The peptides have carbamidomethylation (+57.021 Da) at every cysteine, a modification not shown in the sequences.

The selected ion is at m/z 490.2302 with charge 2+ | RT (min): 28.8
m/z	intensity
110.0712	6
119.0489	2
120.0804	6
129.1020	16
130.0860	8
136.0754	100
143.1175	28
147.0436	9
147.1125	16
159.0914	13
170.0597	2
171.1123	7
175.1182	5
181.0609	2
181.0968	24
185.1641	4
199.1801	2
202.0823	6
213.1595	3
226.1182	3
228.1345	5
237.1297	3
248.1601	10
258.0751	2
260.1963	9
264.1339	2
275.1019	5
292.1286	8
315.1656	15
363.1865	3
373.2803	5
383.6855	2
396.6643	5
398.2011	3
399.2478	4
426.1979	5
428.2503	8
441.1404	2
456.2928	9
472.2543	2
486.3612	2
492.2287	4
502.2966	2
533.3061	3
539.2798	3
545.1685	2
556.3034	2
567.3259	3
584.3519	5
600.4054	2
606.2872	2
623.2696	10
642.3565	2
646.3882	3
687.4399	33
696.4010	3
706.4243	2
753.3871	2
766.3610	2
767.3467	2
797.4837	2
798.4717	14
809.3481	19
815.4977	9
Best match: AVWMEDTK [very strong, 99%]
Molecular formula: C43H66N10O14S | Mass error: -2.3 ppm | Cleavages seen: 6 of 7
What each peak is:
129.1020	y1-18
130.0860	y1-17
143.1175	a2
147.1125	y1
159.0914	immonium W
171.1123	b2
248.1601	y2
363.1865	y3
396.6643	y6-17(2+)
492.2287	y4
623.2696	y5
809.3481	y6

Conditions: Organisms in this study: Homo sapiens and Mus musculus. The study asks what sacsin, the protein lost in the neurodegenerative ataxia ARSACS, does in neurons. Endogenous sacsin was immunoprecipitated from SH-SY5Y cells differentiated into neurons, with SACS knockout cells as the negative control, to find its interactors. Label-free proteomics compared cerebella of 5-month-old Sacs knockout and wild-type mice (3 each, each injected twice). Conditions of this sample: strain: C57BL/6; material: cerebellum; genotype: wild type; extract: whole tissue lysate (8 M urea); method: Orbitrap Exploris 480. Cleaved with trypsin. Acquired with HCD fragmentation.